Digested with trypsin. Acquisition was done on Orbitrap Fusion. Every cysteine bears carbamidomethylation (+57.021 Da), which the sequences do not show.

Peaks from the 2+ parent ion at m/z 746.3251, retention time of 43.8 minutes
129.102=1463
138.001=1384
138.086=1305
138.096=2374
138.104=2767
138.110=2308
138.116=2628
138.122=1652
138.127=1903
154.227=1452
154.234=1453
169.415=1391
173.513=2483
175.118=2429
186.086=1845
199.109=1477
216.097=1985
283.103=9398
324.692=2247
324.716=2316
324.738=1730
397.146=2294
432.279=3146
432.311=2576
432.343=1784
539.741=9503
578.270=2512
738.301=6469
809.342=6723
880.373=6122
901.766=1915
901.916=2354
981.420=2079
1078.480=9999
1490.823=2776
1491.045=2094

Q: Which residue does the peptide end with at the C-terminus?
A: R = arginine.

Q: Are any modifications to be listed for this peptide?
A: No, none to report.

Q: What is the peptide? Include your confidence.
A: GNGANPTAACCSGVR (high)

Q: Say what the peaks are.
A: y1 = 175.118; y5 = 578.270; y6 = 738.301; y7 = 809.342; y8 = 880.373; y9 = 981.420; y10 = 1078.480; y10^2 = 539.741; b4-17 = 283.103; b5-17 = 397.146; int. AN = 186.086; int. PT = 199.109

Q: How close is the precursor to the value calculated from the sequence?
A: The computed m/z is 746.3250; the error is therefore +0.1 ppm.

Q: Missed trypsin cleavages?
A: No site was missed.

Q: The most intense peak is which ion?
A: The ion y10 gives the peak at m/z 1078.480; it corresponds to the last 10 residues (PTAACCSGVR), charge 1+.